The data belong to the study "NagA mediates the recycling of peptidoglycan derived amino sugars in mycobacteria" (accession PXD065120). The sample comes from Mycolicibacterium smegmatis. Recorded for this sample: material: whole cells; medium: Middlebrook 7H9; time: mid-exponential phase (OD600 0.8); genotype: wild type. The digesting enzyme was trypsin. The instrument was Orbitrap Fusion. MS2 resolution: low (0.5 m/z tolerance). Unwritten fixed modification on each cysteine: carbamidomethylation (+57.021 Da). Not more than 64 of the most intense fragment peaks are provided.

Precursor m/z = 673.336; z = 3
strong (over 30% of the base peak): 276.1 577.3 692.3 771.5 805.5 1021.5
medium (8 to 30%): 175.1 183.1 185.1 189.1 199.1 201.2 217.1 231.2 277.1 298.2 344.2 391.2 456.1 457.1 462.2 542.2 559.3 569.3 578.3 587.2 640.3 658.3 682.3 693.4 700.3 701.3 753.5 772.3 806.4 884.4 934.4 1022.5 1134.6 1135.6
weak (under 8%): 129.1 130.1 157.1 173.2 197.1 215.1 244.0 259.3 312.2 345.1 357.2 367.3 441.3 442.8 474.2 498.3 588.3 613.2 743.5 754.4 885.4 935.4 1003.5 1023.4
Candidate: AGDTELIAILSELDDADTR
Probability: 0.99
Also possible: none in contention
Molecular formula: C84H140N22O35; Share of listed intensity explained: 69%; Bonds covered: 15 of 18; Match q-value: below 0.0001; Order not fixed by the main ion series: A1-G2, T4-E5, E12-L13
Fragment assignments: 175.1 y1 | 276.1 y2 | 391.2 y3 | 462.2 y4 | 577.3 y5 | 692.3 y6 | 934.4 y8 | 1021.5 y9 | 1134.6 y10 | 129.1 b2 | 244.0 b3 | 474.2 b5 | 587.2 b6 | 700.3 b7 | 771.5 b8 | 884.4 b9 | 442.8 b9++ | 157.1 y1-H2O | 1003.5 y9-H2O | 456.1 b5-H2O | 569.3 b6-H2O | 682.3 b7-H2O | 753.5 b8-H2O | 743.5 a8 | 805.5 y7 or b16-H2O++ | 578.3 y5 13C | 588.3 b6 13C | 693.4 y6 13C | 701.3 b7 13C | 754.4 b8-H2O 13C | 772.3 b8 13C | 885.4 b9 13C | 935.4 y8 13C | 1022.5 y9 13C